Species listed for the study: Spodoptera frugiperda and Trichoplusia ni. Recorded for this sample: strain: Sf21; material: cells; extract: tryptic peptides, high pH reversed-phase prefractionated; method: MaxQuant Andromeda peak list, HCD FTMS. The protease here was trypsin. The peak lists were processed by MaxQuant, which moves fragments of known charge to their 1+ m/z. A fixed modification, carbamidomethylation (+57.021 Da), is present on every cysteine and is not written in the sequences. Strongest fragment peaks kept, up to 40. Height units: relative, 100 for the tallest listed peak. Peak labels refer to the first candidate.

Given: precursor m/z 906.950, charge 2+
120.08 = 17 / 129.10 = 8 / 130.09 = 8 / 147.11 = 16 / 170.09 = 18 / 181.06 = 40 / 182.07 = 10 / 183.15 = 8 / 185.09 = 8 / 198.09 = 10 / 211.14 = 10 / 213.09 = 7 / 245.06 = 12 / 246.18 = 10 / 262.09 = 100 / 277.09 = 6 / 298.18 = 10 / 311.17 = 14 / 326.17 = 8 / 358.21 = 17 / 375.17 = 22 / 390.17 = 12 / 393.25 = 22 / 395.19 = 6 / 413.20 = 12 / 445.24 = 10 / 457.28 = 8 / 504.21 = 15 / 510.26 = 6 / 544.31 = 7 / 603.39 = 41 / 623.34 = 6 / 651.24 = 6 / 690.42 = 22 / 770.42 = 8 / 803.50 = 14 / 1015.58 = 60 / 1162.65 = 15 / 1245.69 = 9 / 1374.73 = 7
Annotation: {"120.08": "immonium F", "129.10": "y1-H2O", "130.09": "y1-NH3", "147.11": "y1", "183.15": "internal PI-CO", "185.09": "internal SP", "198.09": "b2-CH4SO", "211.14": "internal PI", "213.09": "internal PD", "245.06": "b2-NH3", "246.18": "y2", "262.09": "b2", "277.09": "internal EM(+15.99)", "298.18": "internal ISP", "311.17": "b3-CH4SO", "326.17": "internal PDI", "358.21": "internal PIF", "375.17": "b3", "390.17": "internal M(+15.99)LE", "393.25": "y3", "413.20": "internal PDIS", "445.24": "internal SPIF", "457.28": "internal PIFV", "504.21": "b4", "510.26": "internal PDISP", "603.39": "y5", "623.34": "internal PDISPI", "651.24": "b5", "690.42": "y6", "803.50": "y7", "1015.58": "y9", "1162.65": "y10", "1245.69": "y11-CH4SO", "1374.73": "y12-CH4SO"}
Putative peptide: NM(+15.99)LEM(+15.99)FPDISPIFVK
Conf.: firm
Calculated monoisotopic mass: 1811.8838 Da
Share of listed intensity explained: 86%
Measured neutral mass: 1811.885 Da
Stretches of unproven order: N1-M2, P7-D8, P11-I12